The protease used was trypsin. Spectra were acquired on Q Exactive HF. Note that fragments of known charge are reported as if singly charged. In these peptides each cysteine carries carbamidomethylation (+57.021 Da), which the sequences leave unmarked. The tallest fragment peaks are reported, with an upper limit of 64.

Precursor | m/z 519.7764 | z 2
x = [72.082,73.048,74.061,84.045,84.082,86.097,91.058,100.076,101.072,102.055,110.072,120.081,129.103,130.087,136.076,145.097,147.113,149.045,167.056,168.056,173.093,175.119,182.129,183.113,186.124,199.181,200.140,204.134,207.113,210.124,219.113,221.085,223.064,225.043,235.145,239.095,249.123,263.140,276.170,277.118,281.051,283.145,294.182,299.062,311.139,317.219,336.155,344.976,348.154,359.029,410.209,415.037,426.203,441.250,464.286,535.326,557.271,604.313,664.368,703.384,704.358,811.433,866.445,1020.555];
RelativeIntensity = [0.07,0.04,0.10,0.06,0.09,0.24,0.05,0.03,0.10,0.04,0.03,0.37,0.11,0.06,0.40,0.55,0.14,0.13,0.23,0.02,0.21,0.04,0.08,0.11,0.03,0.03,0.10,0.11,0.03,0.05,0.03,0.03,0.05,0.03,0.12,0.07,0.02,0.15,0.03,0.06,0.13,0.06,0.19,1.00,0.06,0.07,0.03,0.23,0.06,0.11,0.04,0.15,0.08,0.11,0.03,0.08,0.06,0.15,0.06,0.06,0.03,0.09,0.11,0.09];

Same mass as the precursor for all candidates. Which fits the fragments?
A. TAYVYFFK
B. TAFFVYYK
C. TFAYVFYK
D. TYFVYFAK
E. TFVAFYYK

Option A, TAYVYFFK.

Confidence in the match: 90%
Annotation: V immonium (72.082), a1 (74.061), K-NH3 immonium (84.082), F immonium (120.081), y1-H2O (129.103), y1-NH3 (130.087), Y immonium (136.076), a2 (145.097), y1 (147.113), b2 (173.093), y2-H2O (276.170), y2 (294.182), b3 (336.155), int(VYF) (410.209), int(YVY) (426.203), y3 (441.250), y4 (604.313), y5 (703.384), y6 (866.445)